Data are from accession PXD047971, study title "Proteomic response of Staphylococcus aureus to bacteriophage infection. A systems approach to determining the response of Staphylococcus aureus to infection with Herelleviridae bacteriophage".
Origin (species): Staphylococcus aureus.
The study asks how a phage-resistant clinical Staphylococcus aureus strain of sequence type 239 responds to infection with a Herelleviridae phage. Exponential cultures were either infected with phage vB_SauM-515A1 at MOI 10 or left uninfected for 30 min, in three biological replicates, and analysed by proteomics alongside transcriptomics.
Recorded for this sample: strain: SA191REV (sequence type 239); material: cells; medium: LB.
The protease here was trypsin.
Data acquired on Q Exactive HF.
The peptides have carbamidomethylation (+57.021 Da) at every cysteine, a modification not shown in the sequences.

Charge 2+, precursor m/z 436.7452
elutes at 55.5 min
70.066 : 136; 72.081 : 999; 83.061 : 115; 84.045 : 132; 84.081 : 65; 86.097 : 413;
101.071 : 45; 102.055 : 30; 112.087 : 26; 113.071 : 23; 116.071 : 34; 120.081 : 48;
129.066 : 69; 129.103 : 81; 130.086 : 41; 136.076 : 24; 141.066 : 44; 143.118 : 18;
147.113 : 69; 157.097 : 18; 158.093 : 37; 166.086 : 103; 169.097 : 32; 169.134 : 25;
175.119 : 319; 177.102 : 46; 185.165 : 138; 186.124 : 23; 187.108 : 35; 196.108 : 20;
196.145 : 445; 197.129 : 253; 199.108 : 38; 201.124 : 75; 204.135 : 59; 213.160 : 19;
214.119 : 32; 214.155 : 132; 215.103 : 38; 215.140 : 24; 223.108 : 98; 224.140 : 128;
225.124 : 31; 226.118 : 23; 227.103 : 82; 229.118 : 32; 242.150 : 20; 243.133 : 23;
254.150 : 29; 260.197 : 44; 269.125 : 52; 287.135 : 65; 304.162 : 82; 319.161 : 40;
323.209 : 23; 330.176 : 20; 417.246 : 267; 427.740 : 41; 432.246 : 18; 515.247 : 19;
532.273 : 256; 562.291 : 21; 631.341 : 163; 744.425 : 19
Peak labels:
mz,ion
72.081,immonium V
84.045,immonium E-H2O
86.097,immonium L/I
101.071,a1
102.055,immonium E
112.087,immonium R-NH3
158.093,y1-NH3
175.119,y1
185.165,LV-CO internal
187.108,VD-CO internal
201.124,DI-CO internal
213.160,LV internal
214.155,a2
215.103,VD internal
215.140,IE-CO internal
224.140,b2-H2O
225.124,b2-NH3
229.118,DI internal
242.150,b2
243.133,IE internal
287.135,y2-NH3
304.162,y2
323.209,b3-H2O
417.246,y3
427.740,p-H2O++
515.247,y4-NH3
532.273,y4
631.341,y5
744.425,y6
Top hit: QLVDIER
Posterior probability: 50%
Also possible: QLVDLER (prob. 50%)
Observed mass: 871.476 Da